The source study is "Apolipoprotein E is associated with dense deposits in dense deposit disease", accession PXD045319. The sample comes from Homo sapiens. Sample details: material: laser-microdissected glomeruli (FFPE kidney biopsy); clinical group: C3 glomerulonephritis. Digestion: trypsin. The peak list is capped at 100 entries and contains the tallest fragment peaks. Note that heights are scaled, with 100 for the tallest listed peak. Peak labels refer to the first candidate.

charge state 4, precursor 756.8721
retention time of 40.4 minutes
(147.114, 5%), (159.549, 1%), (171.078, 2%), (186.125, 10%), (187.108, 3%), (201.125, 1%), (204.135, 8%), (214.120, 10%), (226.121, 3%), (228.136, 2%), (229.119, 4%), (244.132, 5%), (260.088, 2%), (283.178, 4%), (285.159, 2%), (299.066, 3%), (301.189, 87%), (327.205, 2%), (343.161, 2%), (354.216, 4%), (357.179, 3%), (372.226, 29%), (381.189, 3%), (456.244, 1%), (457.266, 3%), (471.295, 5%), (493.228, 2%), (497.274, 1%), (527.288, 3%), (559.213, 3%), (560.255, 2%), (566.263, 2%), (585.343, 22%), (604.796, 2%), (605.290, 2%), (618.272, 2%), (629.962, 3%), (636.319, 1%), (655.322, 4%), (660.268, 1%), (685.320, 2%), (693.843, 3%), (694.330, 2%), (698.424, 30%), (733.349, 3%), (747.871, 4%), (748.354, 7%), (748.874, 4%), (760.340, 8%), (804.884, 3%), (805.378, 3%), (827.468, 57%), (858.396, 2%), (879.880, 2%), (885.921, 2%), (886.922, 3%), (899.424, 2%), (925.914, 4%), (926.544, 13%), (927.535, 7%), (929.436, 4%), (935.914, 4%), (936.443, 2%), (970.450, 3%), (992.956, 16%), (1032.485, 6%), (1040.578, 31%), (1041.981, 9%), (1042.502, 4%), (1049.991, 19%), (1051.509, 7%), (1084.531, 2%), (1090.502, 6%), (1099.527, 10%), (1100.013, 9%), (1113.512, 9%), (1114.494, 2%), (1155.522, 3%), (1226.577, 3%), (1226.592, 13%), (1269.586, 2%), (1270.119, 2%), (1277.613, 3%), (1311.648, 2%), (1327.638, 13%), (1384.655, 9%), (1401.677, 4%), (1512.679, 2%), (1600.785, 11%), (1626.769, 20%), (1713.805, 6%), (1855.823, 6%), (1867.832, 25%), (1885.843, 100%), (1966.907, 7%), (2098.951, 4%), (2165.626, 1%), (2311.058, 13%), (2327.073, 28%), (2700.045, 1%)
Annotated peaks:
147.114,y1
204.135,y2
301.189,y3
372.226,y4
471.295,y5
585.343,y6
698.424,y7
827.468,y8
926.544,y9
1040.578,y10
244.132,b2
381.189,b3
493.228,b8^2
1113.512,b9
1226.577,b10
1327.638,b11
1384.655,b12
1626.769,b14
1713.805,b15
885.921,b16^2
1885.843,b17
992.956,b18^2
2098.951,b19
1049.991,b19^2
1099.527,b20^2
733.349,b20^3
2327.073,b21
1277.613,b23^2
186.125,y2-18
187.108,y2-17
283.178,y3-18
354.216,y4-18
747.871,y15-18^2
226.121,b2-18
604.796,b10-18^2
605.290,b10-17^2
655.322,b11-18^2
748.354,b13-17^2
804.884,b14-18^2
805.378,b14-17^2
1867.832,b17-18
1966.907,b18-18
1090.502,b20-18^2
1155.522,b21-17^2
201.125,internal-VE-28
214.120,internal-VN
228.136,internal-IN
229.119,internal-VE
260.088,internal-SGD
285.159,internal-NVA
327.205,internal-INV
343.161,internal-NVE
357.179,internal-EIN
ID: KN[Deamidated]HKEEMSQLTGQNSGDVNVEINVAPGK
P(correct): 98%
Runners-up: none
Calculated mass: 3023.4618 Da | Error: -0.8 ppm | Bond coverage: 21 of 27 | Measured neutral mass: 3023.459 Da | Residues the ladder does not order: K1-N2, K4-S8, Q13-N14